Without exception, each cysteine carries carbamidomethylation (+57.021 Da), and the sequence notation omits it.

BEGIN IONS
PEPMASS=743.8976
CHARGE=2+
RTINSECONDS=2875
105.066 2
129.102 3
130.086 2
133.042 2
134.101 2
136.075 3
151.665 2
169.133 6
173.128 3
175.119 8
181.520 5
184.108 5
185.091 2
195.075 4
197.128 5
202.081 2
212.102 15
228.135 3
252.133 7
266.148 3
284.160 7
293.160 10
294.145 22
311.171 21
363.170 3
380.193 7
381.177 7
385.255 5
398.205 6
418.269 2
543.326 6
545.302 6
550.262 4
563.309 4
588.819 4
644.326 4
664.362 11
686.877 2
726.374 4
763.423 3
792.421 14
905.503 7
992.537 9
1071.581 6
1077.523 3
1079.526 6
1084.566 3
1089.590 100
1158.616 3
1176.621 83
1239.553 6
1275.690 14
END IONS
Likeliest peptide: NPVSPSLQTSSLTR 99%
Modifications: none
Chemical formula: C62H107N19O23
Calculated monoisotopic mass: 1485.7787 Da
Bonds covered: 10 of 13
Organism: Toxoplasma gondii
Precursor neutral mass: 1485.781 Da
Peak assignments:
ion	m/z
internal-PV-CO	169.13
y1	175.12
a2	184.11
internal-SP	185.09
b2-NH3	195.08
internal-PV	197.13
b2	212.10
internal-PVS-H2O	266.15
internal-PVS	284.16
b3-H2O	293.16
b3-NH3	294.15
b3	311.17
b4-H2O	380.19
b4-NH3	381.18
b4	398.21
y10++	545.30
y5	563.31
y11++	588.82
y6	664.36
y13++	686.88
y7	792.42
y8	905.50
y9	992.54
y10-H2O	1071.58
y10	1089.59
y11-H2O	1158.62
y11	1176.62
y12	1275.69

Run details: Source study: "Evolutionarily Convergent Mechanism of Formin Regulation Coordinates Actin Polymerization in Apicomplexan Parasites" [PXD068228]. The material is from Toxoplasma gondii ME49. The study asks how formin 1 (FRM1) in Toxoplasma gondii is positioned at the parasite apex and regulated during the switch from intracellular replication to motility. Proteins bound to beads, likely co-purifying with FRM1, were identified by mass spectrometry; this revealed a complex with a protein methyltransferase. Experimental condition: strain: ME49; extract: in-gel tryptic digest. Protein digestion was performed with trypsin. Instrument for these spectra: Orbitrap Eclipse.